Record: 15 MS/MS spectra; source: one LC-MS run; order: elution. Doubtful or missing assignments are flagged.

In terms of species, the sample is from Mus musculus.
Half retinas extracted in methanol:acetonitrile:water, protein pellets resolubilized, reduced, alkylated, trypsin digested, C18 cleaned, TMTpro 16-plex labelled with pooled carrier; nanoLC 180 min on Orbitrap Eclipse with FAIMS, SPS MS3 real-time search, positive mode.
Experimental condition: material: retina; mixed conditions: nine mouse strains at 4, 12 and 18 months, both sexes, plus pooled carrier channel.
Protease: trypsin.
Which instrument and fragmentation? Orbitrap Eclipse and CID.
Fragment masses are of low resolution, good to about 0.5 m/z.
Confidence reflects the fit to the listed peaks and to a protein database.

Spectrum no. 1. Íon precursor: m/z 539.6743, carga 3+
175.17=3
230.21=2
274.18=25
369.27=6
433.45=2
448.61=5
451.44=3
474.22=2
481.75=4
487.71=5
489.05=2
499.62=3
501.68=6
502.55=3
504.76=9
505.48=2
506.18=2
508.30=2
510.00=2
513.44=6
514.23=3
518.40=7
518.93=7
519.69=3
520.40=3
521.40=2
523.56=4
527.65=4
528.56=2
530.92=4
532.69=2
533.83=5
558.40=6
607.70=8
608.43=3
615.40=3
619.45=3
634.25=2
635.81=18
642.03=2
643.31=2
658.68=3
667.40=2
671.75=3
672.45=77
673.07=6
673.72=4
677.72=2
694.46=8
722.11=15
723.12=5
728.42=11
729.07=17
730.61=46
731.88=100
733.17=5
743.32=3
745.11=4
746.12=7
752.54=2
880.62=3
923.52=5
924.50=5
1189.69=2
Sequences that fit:
* (+304.21)-K(+304.21)QHLVEVR - very strong
Explained intensity: 27% | From protein: Cytoplasmic dynein 1 heavy chain 1 (Dync1h1, Q9JHU4) | Neutral mass: 1616.001 Da
Fragment assignments: 175.17 [y1], 274.18 [y2], 615.40 [y5], 752.54 [y6], 880.62 [y7], 558.40 [b4 2+], 607.70 [b5 2+], 672.45 [b6 2+], 722.11 [b7 2+]

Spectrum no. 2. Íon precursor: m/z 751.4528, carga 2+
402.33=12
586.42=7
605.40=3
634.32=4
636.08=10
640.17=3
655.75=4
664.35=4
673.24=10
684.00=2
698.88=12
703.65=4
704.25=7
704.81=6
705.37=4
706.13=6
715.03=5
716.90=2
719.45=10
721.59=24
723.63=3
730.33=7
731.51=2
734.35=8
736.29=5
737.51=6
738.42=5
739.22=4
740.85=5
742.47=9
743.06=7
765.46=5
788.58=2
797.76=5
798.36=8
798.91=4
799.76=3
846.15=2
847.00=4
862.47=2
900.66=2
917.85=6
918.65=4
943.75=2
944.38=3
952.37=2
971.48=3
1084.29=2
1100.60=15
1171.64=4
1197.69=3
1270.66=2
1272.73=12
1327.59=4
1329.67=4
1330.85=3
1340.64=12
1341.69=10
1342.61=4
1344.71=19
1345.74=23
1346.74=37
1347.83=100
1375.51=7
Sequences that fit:
* (+304.21)-K(+304.21)YAEAVGR - strong
Explained intensity: 14% | From protein: Phosphoglycerate kinase 1 (Pgk1, P09411) | Neutral mass: 1500.891 Da
Fragment assignments: 402.33 [y4], 765.46 [y7], 737.51 [b1], 900.66 [b2], 971.48 [b3], 1100.60 [b4], 1171.64 [b5], 1270.66 [b6], 636.08 [b6 2+], 943.75 [a3], 742.47 [precursor-H2O 2+]

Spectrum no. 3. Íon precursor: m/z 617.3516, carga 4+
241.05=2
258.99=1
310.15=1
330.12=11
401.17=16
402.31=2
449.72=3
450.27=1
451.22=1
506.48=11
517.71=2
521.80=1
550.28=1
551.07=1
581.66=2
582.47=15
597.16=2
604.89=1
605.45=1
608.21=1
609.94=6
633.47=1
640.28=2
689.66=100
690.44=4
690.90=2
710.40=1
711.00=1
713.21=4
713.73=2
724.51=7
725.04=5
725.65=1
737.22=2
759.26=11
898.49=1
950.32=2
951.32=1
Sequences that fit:
* (+42.01)-SEAAPAAPAAAPPAEK(+304.21)APAK(+304.21) - very strong
Explained intensity: 68% | From protein: Histone H1.2 (H1-2, P15864) | Neutral mass: 2465.377 Da
Fragment assignments: 759.26 [y9 2+], 609.94 [y13 3+], 689.66 [y16 3+], 713.21 [y17 3+], 330.12 [b3], 401.17 [b4], 640.28 [b7], 950.32 [b11], 241.05 [b2-H2O], 402.31 [b4 iso1], 951.32 [b11 iso1]

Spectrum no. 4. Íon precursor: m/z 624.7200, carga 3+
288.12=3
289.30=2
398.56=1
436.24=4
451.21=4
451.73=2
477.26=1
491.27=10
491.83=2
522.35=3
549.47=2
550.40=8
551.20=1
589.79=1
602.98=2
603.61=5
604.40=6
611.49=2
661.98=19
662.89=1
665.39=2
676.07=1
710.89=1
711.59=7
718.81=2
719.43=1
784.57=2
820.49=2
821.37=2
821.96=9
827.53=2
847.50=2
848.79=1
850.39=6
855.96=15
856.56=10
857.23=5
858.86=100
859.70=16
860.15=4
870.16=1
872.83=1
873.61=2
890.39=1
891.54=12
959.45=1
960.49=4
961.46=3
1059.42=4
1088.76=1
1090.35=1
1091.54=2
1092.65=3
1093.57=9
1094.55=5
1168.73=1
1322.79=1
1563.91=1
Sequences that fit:
* (+304.21)-MIK(+304.21)PEDVK(+304.21) - very strong
Explained intensity: 24% | From protein: Recoverin (Rcvrn, P34057) | Neutral mass: 1871.138 Da
Fragment assignments: 451.21 [y1], 550.40 [y2], 891.54 [y5], 718.81 [y7 2+], 436.24 [b1], 549.47 [b2], 491.27 [b3 2+], 604.40 [b5 2+], 1322.79 [b6], 661.98 [b6 2+], 711.59 [b7 2+], 873.61 [y5-H2O]

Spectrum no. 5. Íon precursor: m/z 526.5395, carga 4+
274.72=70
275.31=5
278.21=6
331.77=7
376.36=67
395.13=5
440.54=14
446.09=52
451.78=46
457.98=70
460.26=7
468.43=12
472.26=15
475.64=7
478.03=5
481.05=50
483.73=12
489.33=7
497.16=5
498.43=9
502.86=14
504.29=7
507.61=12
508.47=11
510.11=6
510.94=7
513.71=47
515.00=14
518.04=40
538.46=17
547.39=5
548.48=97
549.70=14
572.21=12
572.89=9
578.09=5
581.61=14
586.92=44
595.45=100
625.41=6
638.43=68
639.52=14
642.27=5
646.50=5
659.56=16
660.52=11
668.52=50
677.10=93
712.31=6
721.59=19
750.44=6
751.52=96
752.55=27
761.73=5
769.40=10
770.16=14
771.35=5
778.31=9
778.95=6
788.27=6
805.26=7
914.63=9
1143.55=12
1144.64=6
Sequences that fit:
* (+304.21)-YLGLYNDPNSNPK(+304.21) - very strong
Explained intensity: 60% | From protein: Electrogenic aspartate/glutamate antiporter SLC25A12, mitochondrial (Slc25a12, Q8BH59) | Neutral mass: 2102.129 Da
Fragment assignments: 548.48 [y2], 274.72 [y2 2+], 331.77 [y3 2+], 481.05 [y6 2+], 538.46 [y7 2+], 595.45 [y8 2+], 677.10 [y9 2+], 468.43 [b1], 638.43 [b3], 751.52 [b4], 376.36 [b4 2+], 914.63 [b5], 457.98 [b5 2+], 515.00 [b6 2+], 1143.55 [b7], 572.21 [b7 2+], 721.59 [b10 2+], 778.31 [b11 2+], 769.40 [b11-H2O 2+], 639.52 [b3 iso1], 752.55 [b4 iso1], 1144.64 [b7 iso1]

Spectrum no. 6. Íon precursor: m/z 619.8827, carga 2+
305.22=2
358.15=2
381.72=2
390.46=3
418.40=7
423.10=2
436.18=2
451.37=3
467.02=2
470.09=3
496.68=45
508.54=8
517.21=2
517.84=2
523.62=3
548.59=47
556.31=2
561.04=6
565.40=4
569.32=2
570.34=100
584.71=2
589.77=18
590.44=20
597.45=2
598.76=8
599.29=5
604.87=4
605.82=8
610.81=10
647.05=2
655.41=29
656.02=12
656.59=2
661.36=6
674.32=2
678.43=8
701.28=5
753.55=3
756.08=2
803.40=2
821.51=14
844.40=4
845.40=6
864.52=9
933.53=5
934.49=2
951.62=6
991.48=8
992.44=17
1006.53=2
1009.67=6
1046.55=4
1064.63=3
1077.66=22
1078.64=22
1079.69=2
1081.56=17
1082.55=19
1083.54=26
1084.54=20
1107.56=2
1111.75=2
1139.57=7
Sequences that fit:
* (+304.21)-IFLWSLR - moderate
* (+304.21)-LFLWSLR - very weak
Leucine and isoleucine cannot be told apart here.
Neutral mass: 1237.751 Da
Fragment assignments under the best match: 821.51 [y6], 418.40 [b1], 565.40 [b2], 678.43 [b3], 864.52 [b4], 951.62 [b5], 1064.63 [b6], 933.53 [b5-H2O], 1046.55 [b6-H2O], 390.46 [a1], 610.81 [precursor-H2O 2+], 934.49 [b5-H2O iso1]

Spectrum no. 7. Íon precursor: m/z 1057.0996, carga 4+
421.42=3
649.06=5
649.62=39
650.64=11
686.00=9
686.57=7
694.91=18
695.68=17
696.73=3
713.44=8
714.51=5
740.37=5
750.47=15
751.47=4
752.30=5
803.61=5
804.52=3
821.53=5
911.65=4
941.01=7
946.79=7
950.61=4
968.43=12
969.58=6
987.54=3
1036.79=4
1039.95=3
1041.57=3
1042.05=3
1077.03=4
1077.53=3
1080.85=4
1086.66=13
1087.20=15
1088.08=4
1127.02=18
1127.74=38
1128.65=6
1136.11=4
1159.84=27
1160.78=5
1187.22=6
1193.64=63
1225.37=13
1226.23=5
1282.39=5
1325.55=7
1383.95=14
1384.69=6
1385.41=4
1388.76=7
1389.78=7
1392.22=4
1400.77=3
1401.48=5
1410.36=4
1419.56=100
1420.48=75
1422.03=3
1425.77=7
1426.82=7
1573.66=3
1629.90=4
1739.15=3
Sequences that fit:
* (+304.21)-LAGAWASEAYTPQGLK(+304.21)PVSTEAPPIIFATPTK(+304.21) - strong
Explained intensity: 41% | From protein: Cytochrome c oxidase subunit 7A2-like, mitochondrial (Cox7a2l, Q61387) | Neutral mass: 4224.369 Da
Fragment assignments: 649.62 [y3], 750.47 [y4], 821.53 [y5], 968.43 [y6], 1388.76 [y10], 694.91 [y10 2+], 1400.77 [y21 2+], 1425.77 [b11], 713.44 [b11 2+], 1127.02 [b16 2+], 1225.37 [b18 2+], 1383.95 [b21 2+], 1419.56 [b22 2+], 950.61 [y6-H2O], 650.64 [y3 iso1], 751.47 [y4 iso1], 969.58 [y6 iso1], 1389.78 [y10 iso1], 1426.82 [b11 iso1]

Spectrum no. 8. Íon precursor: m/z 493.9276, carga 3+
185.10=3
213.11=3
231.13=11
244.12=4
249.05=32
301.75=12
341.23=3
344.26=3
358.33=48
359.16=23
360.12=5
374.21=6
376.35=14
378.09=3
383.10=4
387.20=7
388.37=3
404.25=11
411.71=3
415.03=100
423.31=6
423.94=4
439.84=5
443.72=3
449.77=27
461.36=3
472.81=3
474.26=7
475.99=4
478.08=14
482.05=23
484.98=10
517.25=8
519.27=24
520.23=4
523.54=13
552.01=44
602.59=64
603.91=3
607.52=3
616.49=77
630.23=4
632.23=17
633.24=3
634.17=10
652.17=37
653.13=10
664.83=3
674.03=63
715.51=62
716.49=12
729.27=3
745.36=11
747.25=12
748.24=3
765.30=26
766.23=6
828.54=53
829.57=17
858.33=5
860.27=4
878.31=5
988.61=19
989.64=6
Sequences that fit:
* (+304.21)-ALLLLC(+57.02)GGEDD - very strong
Explained intensity: 74% | From protein: Annexin A5 (Anxa5, P48036) | Neutral mass: 1478.761 Da
Fragment assignments: 249.05 [y2], 378.09 [y3], 652.17 [y6], 765.30 [y7], 878.31 [y8], 376.35 [b1], 602.59 [b3], 301.75 [b3 2+], 715.51 [b4], 358.33 [b4 2+], 828.54 [b5], 415.03 [b5 2+], 988.61 [b6], 523.54 [b7 2+], 552.01 [b8 2+], 616.49 [b9 2+], 674.03 [b10 2+], 231.13 [y2-H2O], 634.17 [y6-H2O], 747.25 [y7-H2O], 664.83 [b10-H2O 2+], 461.36 [a2], 653.13 [y6 iso1], 716.49 [b4 iso1], 748.24 [y7-H2O iso1], 766.23 [y7 iso1], 829.57 [b5 iso1], 989.64 [b6 iso1]

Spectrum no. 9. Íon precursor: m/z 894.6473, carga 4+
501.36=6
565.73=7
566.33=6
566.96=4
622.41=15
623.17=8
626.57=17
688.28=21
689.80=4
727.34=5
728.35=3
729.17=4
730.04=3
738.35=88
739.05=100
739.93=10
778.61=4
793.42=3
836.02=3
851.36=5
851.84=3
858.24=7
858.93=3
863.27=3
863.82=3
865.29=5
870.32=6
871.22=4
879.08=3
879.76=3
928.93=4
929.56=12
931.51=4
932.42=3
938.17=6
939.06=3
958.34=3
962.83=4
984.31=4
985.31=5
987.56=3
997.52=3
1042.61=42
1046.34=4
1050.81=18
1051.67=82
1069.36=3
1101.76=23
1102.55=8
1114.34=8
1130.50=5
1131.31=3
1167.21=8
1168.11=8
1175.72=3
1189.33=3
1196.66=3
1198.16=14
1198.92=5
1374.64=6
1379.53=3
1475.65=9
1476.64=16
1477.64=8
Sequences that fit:
* (+304.21)-C(+57.02)EYLMELMTPAAC(+57.02)PEPPPEAPSDGDHDEL - strong
Explained intensity: 29% | From protein: Glucosidase 2 subunit beta (Prkcsh, O08795) | Neutral mass: 3574.560 Da
Fragment assignments: 984.31 [y9], 738.35 [y14 2+], 851.36 [y16 2+], 931.51 [y17 2+], 1101.76 [y21 2+], 1167.21 [y22 2+], 1130.50 [b6], 622.41 [b7 2+], 1374.64 [b8], 1196.66 [b18 2+], 566.33 [a2], 1050.81 [y20 2+ or b15 2+], 1475.65 [y14 or b9], 1131.31 [b6 iso1]

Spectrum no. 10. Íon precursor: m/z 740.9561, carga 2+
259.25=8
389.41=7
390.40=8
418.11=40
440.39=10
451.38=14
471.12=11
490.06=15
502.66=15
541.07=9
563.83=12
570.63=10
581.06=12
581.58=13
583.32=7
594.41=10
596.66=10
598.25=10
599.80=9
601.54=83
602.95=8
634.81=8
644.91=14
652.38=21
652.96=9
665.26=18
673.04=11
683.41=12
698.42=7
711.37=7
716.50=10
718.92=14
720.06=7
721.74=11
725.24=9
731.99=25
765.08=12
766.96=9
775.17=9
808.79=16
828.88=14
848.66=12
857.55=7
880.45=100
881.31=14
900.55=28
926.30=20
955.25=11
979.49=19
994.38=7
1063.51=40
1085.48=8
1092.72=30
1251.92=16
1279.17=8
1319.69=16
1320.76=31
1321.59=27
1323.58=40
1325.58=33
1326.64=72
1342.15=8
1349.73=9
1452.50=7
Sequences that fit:
* (+304.21)-LYALDVLLTR - very strong
Explained intensity: 41% | From protein: Chromatin-remodeling ATPase INO80 (Ino80, Q6ZPV2) | Neutral mass: 1479.898 Da
Fragment assignments: 389.41 [y3], 601.54 [y5], 716.50 [y6], 900.55 [y8], 1063.51 [y9], 418.11 [b1], 581.58 [b2], 652.38 [b3], 880.45 [b5], 979.49 [b6], 1092.72 [b7], 259.25 [y2-NH3], 583.32 [y5-H2O], 698.42 [y6-H2O], 390.40 [a1], 731.99 [precursor-H2O 2+], 881.31 [b5 iso1]

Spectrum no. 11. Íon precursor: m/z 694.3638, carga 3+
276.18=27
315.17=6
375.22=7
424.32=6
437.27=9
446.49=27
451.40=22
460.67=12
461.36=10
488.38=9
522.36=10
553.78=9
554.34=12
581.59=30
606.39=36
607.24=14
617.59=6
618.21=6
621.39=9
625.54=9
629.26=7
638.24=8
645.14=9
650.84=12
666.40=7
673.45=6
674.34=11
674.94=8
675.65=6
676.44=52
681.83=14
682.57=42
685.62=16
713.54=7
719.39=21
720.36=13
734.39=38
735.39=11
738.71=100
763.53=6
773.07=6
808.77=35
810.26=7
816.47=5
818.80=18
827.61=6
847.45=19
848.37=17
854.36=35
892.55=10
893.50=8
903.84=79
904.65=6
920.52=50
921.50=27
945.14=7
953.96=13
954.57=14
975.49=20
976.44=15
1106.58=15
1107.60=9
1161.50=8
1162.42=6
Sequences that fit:
* (+304.21)-GGMALWWQQLC(+57.02)AVTR - very strong
Explained intensity: 61% | From protein: ABC-type organic anion transporter ABCA8A (Abca8a, Q8K442) | Neutral mass: 2080.070 Da
Fragment assignments: 276.18 [y2], 375.22 [y3], 606.39 [y5], 719.39 [y6], 847.45 [y7], 424.32 [y7 2+], 975.49 [y8], 488.38 [y8 2+], 1161.50 [y9], 581.59 [y9 2+], 674.34 [y10 2+], 621.39 [b4], 734.39 [b5], 920.52 [b6], 1106.58 [b7], 553.78 [b7 2+], 681.83 [b9 2+], 738.71 [b10 2+], 854.36 [b12 2+], 903.84 [b13 2+], 953.96 [b14 2+], 945.14 [b14-H2O 2+], 522.36 [a3], 892.55 [a6], 607.24 [y5 iso1], 720.36 [y6 iso1], 735.39 [b5 iso1], 921.50 [b6 iso1], 976.44 [y8 iso1], 1107.60 [b7 iso1], 1162.42 [y9 iso1]

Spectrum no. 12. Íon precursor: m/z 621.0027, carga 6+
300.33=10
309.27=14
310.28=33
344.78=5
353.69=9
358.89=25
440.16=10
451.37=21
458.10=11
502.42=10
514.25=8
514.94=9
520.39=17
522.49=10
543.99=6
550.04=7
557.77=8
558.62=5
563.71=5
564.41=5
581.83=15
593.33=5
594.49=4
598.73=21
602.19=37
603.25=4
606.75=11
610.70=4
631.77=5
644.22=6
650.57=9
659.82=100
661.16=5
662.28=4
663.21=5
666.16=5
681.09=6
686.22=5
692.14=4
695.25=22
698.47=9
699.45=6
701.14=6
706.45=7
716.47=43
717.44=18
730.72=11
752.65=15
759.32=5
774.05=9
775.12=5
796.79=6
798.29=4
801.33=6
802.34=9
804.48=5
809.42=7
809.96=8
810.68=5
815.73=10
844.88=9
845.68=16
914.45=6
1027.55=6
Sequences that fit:
* (+304.21)-GASPVPESSLTADLLSVDAFAAPSPASTASPAK(+304.21) - strong
Explained intensity: 43% | From protein: Clathrin coat assembly protein AP180 (Snap91, Q61548) | Neutral mass: 3719.973 Da
Fragment assignments: 451.37 [y1], 522.49 [y2], 310.28 [y3 2+], 706.45 [y4], 353.69 [y4 2+], 659.82 [y11 2+], 695.25 [y12 2+], 730.72 [y13 2+], 520.39 [b3], 716.47 [b5], 815.73 [b14 2+], 502.42 [b3-H2O], 698.47 [b5-H2O], 717.44 [b5 iso1]

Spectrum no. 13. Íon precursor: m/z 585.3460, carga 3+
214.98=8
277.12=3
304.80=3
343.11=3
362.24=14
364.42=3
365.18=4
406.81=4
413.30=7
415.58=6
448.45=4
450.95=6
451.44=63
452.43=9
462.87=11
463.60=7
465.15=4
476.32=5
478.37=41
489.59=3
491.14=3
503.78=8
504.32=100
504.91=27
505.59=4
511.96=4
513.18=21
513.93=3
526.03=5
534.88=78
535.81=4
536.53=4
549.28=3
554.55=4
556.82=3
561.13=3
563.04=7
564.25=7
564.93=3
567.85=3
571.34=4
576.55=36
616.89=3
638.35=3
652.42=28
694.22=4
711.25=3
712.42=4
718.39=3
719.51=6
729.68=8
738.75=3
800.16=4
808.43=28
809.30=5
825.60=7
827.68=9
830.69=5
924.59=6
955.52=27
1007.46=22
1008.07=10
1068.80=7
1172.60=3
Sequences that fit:
* (+304.21)-LMYIVTFMK(+304.21) - very strong
Explained intensity: 36% | From protein: Retinol dehydrogenase 10 (Rdh10, Q8VCH7) | Neutral mass: 1753.016 Da
Fragment assignments: 451.44 [y1], 729.68 [y3], 830.69 [y4], 549.28 [b2], 825.60 [b4], 413.30 [b4 2+], 924.59 [b5], 462.87 [b5 2+], 652.42 [b8 2+], 504.32 [b6-H2O 2+], 513.18 [y6-H2O 2+ or b6 2+], 452.43 [y1 iso1]

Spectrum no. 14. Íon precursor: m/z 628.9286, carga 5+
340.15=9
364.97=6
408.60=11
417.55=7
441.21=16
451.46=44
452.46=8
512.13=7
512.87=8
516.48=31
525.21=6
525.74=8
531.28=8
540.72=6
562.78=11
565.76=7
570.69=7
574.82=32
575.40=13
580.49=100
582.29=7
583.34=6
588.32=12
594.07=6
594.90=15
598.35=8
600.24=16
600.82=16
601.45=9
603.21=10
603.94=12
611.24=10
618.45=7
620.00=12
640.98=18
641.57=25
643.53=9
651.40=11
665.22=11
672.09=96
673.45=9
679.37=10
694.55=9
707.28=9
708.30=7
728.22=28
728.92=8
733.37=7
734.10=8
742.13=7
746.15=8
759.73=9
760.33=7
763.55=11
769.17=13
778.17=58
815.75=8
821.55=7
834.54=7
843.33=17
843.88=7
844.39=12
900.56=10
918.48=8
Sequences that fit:
* (+304.21)-ILQSSSEVGYDAMLGDFVNMVEK(+304.21) - strong
Explained intensity: 40% | From protein: 60 kDa heat shock protein, mitochondrial (Hspd1, P63038) | Neutral mass: 3139.607 Da
Fragment assignments: 451.46 [y1], 580.49 [y2], 679.37 [y3], 643.53 [y8 2+], 672.09 [y9 2+], 531.28 [b2], 574.82 [b8 2+], 778.17 [b12 2+], 843.33 [b13 2+], 452.46 [y1 iso1]

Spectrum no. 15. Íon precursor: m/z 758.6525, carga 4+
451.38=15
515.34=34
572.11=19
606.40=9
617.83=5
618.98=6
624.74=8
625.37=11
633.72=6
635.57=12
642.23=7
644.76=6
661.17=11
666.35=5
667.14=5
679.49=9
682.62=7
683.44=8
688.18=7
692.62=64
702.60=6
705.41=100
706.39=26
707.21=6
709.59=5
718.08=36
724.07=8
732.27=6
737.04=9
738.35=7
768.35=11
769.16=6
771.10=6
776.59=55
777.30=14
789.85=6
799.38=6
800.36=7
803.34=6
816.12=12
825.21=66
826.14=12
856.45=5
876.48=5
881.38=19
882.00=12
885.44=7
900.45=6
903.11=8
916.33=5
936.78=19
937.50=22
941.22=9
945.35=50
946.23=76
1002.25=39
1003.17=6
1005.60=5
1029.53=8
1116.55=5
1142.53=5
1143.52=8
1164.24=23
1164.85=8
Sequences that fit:
* (+304.21)-DDAVPNLIQLITNSVEMHAYTVQR - very strong
Explained intensity: 57% | From protein: AP-1 complex subunit gamma-1 (Ap1g1, P22892) | Neutral mass: 3030.581 Da
Fragment assignments: 666.35 [y5], 661.17 [y11 2+], 718.08 [y12 2+], 768.35 [y13 2+], 825.21 [y14 2+], 881.38 [y15 2+], 945.35 [y16 2+], 1002.25 [y17 2+], 1164.24 [y20 2+], 776.59 [y20 3+], 606.40 [b3], 705.41 [b4], 916.33 [b6], 1029.53 [b7], 515.34 [b7 2+], 1142.53 [b8], 692.62 [b10 2+], 1116.55 [y9-H2O], 816.12 [y14-H2O 2+], 706.39 [b4 iso1]